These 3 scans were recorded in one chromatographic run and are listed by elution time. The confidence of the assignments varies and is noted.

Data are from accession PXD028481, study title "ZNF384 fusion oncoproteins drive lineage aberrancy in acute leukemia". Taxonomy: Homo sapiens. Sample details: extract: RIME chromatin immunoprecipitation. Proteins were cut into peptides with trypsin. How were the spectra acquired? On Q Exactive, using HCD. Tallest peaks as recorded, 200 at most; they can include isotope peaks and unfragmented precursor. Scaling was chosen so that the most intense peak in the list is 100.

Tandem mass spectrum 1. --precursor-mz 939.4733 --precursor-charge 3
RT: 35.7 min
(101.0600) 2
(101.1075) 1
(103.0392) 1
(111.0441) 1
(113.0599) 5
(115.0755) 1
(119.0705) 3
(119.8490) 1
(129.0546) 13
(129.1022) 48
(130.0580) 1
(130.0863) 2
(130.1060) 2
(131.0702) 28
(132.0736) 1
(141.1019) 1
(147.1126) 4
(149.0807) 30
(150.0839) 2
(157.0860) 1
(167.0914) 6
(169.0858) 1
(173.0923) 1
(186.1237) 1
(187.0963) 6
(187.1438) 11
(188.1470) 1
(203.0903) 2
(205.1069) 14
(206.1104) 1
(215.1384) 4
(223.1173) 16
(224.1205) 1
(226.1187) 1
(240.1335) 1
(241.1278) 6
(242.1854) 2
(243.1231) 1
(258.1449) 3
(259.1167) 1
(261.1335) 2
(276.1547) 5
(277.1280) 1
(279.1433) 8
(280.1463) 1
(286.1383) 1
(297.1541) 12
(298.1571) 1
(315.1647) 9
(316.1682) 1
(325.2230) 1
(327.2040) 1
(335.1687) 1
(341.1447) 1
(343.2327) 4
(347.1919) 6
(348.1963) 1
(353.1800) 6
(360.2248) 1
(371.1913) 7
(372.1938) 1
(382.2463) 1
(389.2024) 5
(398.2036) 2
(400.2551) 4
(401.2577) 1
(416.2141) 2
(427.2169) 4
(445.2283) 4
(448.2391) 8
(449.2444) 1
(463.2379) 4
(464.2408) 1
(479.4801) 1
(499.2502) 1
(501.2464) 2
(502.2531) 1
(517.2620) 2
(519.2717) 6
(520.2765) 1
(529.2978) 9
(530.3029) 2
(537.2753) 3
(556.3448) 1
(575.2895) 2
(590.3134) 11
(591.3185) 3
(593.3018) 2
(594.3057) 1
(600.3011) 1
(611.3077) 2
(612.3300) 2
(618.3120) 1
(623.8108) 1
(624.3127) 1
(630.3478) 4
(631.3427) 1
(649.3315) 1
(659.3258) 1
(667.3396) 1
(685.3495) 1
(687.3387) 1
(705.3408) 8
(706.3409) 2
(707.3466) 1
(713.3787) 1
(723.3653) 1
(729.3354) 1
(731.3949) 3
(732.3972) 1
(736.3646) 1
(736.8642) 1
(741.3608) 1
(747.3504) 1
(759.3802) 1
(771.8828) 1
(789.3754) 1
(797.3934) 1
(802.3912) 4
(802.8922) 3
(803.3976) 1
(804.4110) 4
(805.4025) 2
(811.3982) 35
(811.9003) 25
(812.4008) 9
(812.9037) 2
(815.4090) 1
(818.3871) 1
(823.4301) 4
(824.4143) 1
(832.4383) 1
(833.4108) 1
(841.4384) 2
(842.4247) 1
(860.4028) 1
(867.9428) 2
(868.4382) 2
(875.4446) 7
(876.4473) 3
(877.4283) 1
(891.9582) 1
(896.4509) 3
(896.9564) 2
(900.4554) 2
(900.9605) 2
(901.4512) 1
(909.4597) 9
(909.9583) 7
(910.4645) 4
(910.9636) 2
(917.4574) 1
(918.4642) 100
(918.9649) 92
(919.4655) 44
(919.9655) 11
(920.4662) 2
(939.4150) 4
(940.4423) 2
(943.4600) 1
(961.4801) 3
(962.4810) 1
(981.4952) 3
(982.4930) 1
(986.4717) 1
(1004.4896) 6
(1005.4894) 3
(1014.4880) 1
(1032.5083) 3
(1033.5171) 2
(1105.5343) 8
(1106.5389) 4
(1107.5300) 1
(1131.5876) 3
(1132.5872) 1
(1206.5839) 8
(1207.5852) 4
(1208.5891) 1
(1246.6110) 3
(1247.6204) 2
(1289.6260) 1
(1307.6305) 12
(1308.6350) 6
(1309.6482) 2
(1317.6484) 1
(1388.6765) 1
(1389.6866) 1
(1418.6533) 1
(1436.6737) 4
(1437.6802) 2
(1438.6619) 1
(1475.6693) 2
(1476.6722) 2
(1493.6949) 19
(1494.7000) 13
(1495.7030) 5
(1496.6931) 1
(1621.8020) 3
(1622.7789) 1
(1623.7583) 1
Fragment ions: none made
Possible sequences: not identified

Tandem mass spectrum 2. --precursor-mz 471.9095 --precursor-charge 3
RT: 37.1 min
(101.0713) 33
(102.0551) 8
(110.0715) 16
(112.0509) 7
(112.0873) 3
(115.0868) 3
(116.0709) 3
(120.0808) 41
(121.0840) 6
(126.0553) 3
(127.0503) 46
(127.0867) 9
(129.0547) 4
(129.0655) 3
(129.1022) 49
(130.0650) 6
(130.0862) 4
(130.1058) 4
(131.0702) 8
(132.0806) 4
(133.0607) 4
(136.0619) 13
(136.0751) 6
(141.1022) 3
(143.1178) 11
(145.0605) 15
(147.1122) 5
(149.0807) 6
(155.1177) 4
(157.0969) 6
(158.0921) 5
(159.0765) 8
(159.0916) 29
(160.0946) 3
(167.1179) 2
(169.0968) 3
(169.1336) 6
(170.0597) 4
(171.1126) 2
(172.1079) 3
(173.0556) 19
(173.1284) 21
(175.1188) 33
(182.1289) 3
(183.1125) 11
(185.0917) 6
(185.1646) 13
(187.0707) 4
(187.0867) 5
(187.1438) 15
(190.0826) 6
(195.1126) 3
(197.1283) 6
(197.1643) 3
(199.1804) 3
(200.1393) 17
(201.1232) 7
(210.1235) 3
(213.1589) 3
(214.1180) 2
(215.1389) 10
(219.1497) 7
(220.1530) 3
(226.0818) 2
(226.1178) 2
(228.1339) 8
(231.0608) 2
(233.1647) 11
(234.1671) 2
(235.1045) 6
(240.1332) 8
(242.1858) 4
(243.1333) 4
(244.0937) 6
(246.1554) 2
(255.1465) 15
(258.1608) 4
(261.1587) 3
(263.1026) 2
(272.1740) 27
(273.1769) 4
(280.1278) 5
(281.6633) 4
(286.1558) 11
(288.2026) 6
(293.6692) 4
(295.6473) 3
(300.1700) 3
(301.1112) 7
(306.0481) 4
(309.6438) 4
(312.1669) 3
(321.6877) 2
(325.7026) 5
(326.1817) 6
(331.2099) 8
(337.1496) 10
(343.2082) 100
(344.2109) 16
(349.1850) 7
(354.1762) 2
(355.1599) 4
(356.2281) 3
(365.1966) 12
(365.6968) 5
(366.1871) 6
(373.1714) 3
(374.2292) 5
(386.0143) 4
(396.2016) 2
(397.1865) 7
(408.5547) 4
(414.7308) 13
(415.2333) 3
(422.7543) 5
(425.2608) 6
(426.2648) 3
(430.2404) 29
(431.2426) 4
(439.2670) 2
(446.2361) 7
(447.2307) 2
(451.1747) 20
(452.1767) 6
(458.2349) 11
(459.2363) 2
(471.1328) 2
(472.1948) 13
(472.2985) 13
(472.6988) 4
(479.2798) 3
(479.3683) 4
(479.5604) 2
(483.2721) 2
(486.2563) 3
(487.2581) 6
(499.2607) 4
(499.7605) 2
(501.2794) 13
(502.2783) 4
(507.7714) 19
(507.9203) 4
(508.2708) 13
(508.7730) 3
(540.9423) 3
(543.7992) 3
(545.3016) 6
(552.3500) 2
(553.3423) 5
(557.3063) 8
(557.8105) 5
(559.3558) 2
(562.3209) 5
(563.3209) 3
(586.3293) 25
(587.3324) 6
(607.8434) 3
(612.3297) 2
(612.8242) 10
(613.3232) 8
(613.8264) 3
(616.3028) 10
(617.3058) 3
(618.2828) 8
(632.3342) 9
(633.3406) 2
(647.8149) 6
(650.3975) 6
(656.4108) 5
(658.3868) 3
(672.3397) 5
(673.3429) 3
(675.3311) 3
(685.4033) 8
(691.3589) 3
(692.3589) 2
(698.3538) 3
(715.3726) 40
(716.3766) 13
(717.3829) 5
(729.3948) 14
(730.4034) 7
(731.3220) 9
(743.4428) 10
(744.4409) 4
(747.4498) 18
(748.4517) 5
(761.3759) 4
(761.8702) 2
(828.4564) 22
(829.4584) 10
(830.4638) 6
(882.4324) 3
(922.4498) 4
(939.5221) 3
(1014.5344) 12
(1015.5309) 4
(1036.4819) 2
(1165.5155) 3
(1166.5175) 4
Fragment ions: y(1) +R = 175.12 | y(2) +P = 272.17 | y(3) +A = 343.21 | y(3)²⁺ = 172.11 | y(4) +S = 430.24 | y(5) +A = 501.28 | y(8) +NGR = 828.46 | y(8)²⁺ = 414.73 | y(1)-NH3 = 158.09 | y(2)-NH3 = 255.15 | y(3)-NH3 = 326.18 | y(5)-H2O = 483.27 | y(7)-NH3²⁺ = 349.19 | b(3)-CH4SO = 226.12 | int AAA = 214.12 | int AAP = 240.13 | immonium R-NH3 = 112.09 | y(2) iso1 = 273.18 | y(3) iso1 = 344.21 | y(8)²⁺ iso1 = 415.23 | y(4) iso1 = 431.24 | y(5) iso1 = 502.28 | y(8) iso1 = 829.46 | y(8) iso2 = 830.46
Possible sequences:
  M[Oxidation]AAAAPGNGRASAPR: 0.45

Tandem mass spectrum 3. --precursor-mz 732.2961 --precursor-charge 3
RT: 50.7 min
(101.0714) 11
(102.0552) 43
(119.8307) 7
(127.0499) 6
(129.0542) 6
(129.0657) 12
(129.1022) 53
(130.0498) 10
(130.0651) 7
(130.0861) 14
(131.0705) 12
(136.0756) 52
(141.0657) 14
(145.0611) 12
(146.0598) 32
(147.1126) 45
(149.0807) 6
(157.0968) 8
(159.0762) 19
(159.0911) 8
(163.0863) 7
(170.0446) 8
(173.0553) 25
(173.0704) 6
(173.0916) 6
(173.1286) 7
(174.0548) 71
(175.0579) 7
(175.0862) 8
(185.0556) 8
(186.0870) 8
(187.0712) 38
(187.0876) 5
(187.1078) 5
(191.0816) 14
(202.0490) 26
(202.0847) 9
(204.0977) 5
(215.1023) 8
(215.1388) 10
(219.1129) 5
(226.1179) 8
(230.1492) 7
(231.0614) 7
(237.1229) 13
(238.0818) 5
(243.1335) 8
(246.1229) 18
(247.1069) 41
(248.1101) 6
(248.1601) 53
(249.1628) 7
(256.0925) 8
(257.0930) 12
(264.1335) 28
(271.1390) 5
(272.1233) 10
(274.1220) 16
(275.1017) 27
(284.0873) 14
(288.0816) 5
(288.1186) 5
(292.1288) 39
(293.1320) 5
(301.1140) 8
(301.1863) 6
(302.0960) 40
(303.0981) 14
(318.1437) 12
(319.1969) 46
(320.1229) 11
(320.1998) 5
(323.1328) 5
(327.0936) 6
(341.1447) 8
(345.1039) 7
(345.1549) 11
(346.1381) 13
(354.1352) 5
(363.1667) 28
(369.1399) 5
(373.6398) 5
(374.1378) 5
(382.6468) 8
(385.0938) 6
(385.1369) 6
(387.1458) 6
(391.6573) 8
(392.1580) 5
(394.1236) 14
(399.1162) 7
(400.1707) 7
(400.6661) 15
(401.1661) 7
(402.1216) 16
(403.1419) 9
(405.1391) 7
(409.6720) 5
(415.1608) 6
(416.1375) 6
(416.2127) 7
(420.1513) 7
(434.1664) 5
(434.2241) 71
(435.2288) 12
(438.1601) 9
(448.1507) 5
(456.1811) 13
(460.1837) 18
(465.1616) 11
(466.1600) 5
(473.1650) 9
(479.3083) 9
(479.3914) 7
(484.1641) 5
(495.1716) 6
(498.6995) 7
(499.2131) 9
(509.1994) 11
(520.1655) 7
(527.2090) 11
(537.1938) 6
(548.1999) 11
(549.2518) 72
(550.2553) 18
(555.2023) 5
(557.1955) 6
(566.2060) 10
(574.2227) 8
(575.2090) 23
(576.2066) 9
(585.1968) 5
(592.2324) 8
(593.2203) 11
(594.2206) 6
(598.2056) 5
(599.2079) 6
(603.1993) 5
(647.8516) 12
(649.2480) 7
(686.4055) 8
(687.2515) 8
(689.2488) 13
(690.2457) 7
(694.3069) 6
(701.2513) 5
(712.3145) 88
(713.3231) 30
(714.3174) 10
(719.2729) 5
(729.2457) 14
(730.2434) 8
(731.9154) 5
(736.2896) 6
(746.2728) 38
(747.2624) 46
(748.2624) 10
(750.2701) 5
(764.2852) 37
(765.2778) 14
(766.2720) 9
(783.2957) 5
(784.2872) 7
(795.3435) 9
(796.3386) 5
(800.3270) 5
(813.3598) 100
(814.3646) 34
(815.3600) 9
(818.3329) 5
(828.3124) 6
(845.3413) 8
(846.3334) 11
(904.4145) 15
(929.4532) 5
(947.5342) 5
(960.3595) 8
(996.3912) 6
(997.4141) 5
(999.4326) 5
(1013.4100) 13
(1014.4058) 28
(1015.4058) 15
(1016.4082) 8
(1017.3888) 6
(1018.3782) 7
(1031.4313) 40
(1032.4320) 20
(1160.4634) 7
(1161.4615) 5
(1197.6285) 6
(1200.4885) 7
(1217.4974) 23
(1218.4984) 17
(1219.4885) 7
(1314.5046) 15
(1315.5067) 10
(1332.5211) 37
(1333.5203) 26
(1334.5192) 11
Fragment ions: none made
Possible sequences: unassigned